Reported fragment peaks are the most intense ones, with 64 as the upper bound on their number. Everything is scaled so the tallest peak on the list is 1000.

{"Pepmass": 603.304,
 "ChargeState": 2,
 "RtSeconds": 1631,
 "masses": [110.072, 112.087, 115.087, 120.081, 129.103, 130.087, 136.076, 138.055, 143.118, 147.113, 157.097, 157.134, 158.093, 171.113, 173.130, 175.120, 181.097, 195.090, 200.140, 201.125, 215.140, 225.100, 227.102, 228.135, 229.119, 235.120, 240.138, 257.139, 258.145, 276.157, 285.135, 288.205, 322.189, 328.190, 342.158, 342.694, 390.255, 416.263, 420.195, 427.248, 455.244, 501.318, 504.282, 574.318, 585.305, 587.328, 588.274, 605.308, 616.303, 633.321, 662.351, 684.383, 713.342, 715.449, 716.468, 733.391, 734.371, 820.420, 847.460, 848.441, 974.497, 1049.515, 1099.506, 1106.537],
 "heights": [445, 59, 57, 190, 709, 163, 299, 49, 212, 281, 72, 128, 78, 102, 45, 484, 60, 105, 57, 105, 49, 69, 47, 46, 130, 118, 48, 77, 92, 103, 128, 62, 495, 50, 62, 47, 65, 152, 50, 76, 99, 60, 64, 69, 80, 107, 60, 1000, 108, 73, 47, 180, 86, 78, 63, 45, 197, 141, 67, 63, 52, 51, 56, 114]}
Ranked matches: {"VGSDLTESEIR": "99%"}
Elemental formula: C49H84N14O21
Calculated mass: 1204.5935 Da
Bonds covered: 8 of 10
Precursor neutral mass: 1204.593 Da
Peak identities: 175.120 y1; 288.205 y2; 504.282 y4; 633.321 y5; 734.371 y6; 847.460 y7; 1049.515 y9; 1106.537 y10; 157.097 b2; 158.093 y1-NH3; 129.103 a2; 112.087 immonium R-NH3

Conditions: The proteins had been digested by trypsin. How were the ions fragmented? By HCD.